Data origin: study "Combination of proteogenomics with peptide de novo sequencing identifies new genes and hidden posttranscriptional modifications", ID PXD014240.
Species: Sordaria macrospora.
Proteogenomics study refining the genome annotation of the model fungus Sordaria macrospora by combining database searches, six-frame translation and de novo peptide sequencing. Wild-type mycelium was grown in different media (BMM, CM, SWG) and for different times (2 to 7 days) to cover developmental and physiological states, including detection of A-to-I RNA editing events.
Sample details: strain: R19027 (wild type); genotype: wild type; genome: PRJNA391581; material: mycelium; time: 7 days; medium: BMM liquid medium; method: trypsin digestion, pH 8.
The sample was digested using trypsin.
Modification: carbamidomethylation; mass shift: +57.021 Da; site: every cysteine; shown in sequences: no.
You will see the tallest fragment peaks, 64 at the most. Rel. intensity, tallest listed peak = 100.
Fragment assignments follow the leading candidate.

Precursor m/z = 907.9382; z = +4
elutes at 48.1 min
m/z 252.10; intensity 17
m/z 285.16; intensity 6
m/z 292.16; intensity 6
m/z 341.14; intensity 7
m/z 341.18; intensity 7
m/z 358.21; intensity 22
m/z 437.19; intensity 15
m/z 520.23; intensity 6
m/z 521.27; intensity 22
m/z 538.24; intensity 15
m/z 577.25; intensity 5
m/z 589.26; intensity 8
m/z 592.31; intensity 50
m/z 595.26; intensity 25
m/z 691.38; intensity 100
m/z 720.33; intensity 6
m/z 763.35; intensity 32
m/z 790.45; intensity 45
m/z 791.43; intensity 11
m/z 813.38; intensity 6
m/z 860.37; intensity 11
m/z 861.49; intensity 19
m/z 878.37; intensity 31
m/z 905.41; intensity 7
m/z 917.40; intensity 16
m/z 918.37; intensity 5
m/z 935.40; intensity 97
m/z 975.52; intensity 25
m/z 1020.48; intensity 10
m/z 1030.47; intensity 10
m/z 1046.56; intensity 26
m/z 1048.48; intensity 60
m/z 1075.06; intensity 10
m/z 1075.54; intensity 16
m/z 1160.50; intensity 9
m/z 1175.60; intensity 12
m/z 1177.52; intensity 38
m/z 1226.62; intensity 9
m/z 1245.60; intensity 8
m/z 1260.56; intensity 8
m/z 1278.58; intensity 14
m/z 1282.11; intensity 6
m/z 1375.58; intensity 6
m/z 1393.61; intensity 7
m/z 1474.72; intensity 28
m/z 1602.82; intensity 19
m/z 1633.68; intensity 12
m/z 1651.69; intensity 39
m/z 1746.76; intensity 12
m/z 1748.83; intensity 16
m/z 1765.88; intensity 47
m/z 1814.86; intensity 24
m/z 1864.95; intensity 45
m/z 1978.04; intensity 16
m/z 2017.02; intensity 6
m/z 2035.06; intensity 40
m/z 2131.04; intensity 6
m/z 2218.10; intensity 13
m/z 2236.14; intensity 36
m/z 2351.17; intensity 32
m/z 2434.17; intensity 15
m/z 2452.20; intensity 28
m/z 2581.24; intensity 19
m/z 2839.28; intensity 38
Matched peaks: y3 +NPK = 358.21, y4 +Y = 521.27, y5 +A = 592.31, y6 +V = 691.38, y7 +V = 790.45, y8 +A = 861.49, y9 +N = 975.52, y10 +A = 1046.56, y11 +E = 1175.60, y14 +GNQ = 1474.72, y15 +K = 1602.82, y16 +Y = 1765.88, y17 +V = 1864.95, y18 +L = 1978.04, y19 +G = 2035.06, y20(2+) +N = 1075.06, y21 +S = 2236.14, y22 +D = 2351.17, y23 +T = 2452.20, y23(2+) = 1226.62, y24 +E = 2581.24, b4 = 437.19, b5 +T = 538.24, b6 +G = 595.26, b8 +PA = 763.35, b9 +D = 878.37, b10 +G = 935.40, b11 +L = 1048.48, b12 +E = 1177.52, b12(2+) = 589.26, b13 +T = 1278.58, b14 +D = 1393.61, b17 +SNG = 1651.69, b28 = 2839.28, y3-NH3 = 341.18, y21-H2O = 2218.10, y23-H2O = 2434.17, y24-H2O(2+) = 1282.11, b5-H2O = 520.23, b6-H2O = 577.25, b9-H2O = 860.37, b10-H2O = 917.40, b10-NH3 = 918.37, b11-H2O = 1030.47, b12-NH3 = 1160.50, b13-H2O = 1260.56, b14-H2O = 1375.58, b17-H2O = 1633.68, b18-H2O = 1746.76, a11 = 1020.48, p(2+) = 1814.86, int NGL = 285.16, int YK = 292.16, int GPAD = 341.14
What it could be:
1) NHGQTGPADGLETDSNGLVYKGNQEANAVVAYNPK	strong
Mods: none
Formula: C154H238N46O56
Calculated mass: 3627.7190 Da
Error: +1.3 ppm
Explained intensity: 93%
Organism: Sordaria macrospora
Precursor neutral mass: 3627.724 Da
Order not fixed by the main ion series: N1-Q4, P7-A8, G22-Q24, N33-K35